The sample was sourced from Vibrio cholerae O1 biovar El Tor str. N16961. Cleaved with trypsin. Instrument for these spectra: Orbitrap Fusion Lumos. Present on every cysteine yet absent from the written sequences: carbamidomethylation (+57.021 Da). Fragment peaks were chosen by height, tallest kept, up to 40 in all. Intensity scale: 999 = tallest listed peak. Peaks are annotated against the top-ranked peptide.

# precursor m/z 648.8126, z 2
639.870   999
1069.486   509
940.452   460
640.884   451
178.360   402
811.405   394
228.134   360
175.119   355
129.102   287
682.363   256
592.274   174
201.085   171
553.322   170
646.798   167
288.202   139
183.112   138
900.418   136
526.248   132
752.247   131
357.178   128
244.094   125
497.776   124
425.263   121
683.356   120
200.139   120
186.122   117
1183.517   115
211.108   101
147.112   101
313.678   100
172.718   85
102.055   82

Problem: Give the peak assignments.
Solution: 102.055 -> imm(E); 175.119 -> y1; 200.139 -> a2; 211.108 -> b2-NH3; 228.134 -> b2; 244.094 -> int(NE); 288.202 -> y2; 357.178 -> b3; 425.263 -> y3; 526.248 -> y8-H2O++; 553.322 -> y4; 592.274 -> y9++; 682.363 -> y5; 811.405 -> y6; 940.452 -> y7; 1069.486 -> y8; 1183.517 -> y9

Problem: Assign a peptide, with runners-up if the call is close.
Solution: LNEEEEQHLR 99%

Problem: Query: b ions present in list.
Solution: b2 and b3.

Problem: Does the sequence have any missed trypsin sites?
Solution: Count: 0.

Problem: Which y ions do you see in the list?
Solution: y1, y2, y3, y4, y5, y6, y7, y8 and y9.